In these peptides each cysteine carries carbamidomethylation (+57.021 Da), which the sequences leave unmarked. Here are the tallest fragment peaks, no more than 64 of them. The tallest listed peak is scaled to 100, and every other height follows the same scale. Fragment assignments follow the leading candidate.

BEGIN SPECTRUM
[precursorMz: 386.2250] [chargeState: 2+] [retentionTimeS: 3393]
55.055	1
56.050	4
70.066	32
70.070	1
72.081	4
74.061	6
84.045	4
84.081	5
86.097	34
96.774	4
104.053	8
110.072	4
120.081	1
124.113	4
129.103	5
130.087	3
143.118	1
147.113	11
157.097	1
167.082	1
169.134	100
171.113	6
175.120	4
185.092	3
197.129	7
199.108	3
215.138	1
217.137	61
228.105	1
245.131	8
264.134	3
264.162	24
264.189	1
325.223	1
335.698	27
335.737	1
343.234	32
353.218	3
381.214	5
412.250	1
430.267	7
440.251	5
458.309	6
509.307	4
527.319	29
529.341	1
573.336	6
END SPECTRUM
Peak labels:
mz,ion
169.13,internal PV-CO
217.14,a2
86.10,imm. L/I
343.23,y3
70.07,imm. P
527.32,y5
264.16,y5²⁺
147.11,y1
104.05,imm. M
245.13,b2
430.27,y4
197.13,internal PV
84.08,imm. K-NH3
129.10,y1-H2O
381.21,internal PSPV
72.08,imm. V
509.31,y5-H2O
130.09,y1-NH3
185.09,internal PS
325.22,y3-H2O
412.25,y4-H2O
157.10,internal PS-CO
167.08,internal PS-H2O
Ranking: {"LMPSPVK": "95%"}
Modifications: none
Molecular formula: C35H62N8O9S
Calculated monoisotopic mass: 770.4360 Da
Precursor mass error: -0.8 ppm
Intensity explained: 79%
Protein: Methionyl-tRNA formyltransferase (fmt, Q8X8F1)
Protein positions: 47-53
Protein's organism: Escherichia coli
Precursor neutral mass: 770.435 Da
Stretches of unproven order: L1-M2, P5-V6

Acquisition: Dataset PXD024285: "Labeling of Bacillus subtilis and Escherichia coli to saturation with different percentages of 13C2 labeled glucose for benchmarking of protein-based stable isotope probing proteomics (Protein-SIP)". Organisms in this study: Escherichia coli and Bacillus subtilis subsp. subtilis 6051-HGW. Recorded for this sample: strain: K12; material: cells; medium: M9 minimal medium with glucose; treatment: glucose-2-13C labeling; dose: 0% 13C2 glucose (natural abundance). Protease for the digest: trypsin. How were the spectra acquired? On Q Exactive Plus, using HCD.